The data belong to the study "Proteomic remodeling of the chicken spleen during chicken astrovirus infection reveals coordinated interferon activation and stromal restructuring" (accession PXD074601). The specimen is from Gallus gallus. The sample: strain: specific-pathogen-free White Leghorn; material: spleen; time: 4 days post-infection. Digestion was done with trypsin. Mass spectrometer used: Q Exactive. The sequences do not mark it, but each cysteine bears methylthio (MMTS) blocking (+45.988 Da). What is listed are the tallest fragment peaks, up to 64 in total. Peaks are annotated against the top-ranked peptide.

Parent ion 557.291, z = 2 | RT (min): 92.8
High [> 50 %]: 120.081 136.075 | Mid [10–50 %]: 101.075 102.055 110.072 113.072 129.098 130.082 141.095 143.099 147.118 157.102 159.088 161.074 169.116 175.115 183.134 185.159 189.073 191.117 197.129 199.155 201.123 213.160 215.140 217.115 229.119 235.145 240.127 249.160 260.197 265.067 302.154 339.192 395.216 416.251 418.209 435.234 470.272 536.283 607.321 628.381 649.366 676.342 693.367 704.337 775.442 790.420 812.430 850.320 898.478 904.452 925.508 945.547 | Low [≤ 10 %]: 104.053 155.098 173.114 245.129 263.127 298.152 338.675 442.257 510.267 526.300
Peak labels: y1 = 175.12, y3 = 435.23, y4 = 536.28, y5 = 649.37, y6 = 812.43, y7 = 925.51, b3 = 302.15, y3-NH3 = 418.21, a2 = 161.07, Imm-M = 104.05, Imm-Y = 136.08
Proposed peptide: GMLYLTPYR - secure
PTMs: none; Formula: C52H80N12O13S; Theoretical neutral mass: 1112.5689 Da; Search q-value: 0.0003; Observed mass: 1112.567 Da; Stretches of unproven order: G1-M2, P7-Y8